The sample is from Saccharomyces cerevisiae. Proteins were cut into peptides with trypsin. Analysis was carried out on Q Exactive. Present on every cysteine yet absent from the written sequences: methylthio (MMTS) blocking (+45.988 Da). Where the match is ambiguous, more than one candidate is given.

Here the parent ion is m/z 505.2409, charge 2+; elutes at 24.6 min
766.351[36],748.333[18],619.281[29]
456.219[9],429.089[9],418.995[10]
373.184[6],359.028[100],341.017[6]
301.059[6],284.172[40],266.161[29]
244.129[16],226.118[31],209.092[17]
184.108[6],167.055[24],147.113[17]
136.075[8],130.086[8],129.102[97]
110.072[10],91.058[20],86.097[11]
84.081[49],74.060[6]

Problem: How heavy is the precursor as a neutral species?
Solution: The expression (m/z − 1.00728) × 2 evaluates to 1008.467 Da.

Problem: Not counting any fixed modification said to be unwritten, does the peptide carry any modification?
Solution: No, none.

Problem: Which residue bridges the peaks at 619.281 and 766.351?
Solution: The match is phenylalanine (F): gap 147.070, residue mass 147.068.

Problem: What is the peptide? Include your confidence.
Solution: DKFYGDHK (confident)

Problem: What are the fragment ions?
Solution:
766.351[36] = y6,748.333[18] = unknown,619.281[29] = y5
456.219[9] = y4,429.089[9] = unknown,418.995[10] = unknown
373.184[6] = b3-18,359.028[100] = unknown,341.017[6] = unknown
301.059[6] = unknown,284.172[40] = y2,266.161[29] = y2-18
244.129[16] = b2,226.118[31] = b2-18,209.092[17] = unknown
184.108[6] = unknown,167.055[24] = unknown,147.113[17] = y1
136.075[8] = Imm-Y,130.086[8] = y1-17,129.102[97] = y1-18
110.072[10] = Imm-H,91.058[20] = unknown,86.097[11] = unknown
84.081[49] = Imm-K-17,74.060[6] = unknown